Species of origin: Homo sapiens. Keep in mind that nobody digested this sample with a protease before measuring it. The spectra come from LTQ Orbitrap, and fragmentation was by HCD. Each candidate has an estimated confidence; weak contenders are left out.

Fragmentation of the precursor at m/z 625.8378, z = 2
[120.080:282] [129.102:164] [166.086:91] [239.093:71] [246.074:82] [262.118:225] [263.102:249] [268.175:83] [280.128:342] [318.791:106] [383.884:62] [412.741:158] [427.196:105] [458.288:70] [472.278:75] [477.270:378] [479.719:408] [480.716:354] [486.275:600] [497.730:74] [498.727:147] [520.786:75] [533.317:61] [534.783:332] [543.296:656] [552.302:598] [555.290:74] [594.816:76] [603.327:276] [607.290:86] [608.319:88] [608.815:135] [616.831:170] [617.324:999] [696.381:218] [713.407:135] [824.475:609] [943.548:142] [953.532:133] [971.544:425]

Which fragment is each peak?
166.09	y1+
280.13	y2+
427.20	y3+
555.29	y4+
533.32	b4+
696.38	b5+
824.48	b6+
412.74	b6++
971.54	b7+
486.28	b7++
543.30	b8++
262.12	y2-H2O+
263.10	y2-NH3+
268.18	b2-NH3+
953.53	b7-H2O+
477.27	b7-H2O++
534.78	b8-NH3++
943.55	a7+
616.83	precursor-H2O++
617.32	precursor-NH3++
120.08	F immonium

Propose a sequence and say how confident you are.
KRFTYKFNF, 0.99

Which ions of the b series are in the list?
b4, b5, b6, b7 and b8.

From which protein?
ETS domain-containing transcription factor ERF-like (ERFL, A0A1W2PQ73), residues 115 to 123 (shared; other genes: 3).

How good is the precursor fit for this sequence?
Against the calculated m/z of 625.8377, the error is +0.2 ppm.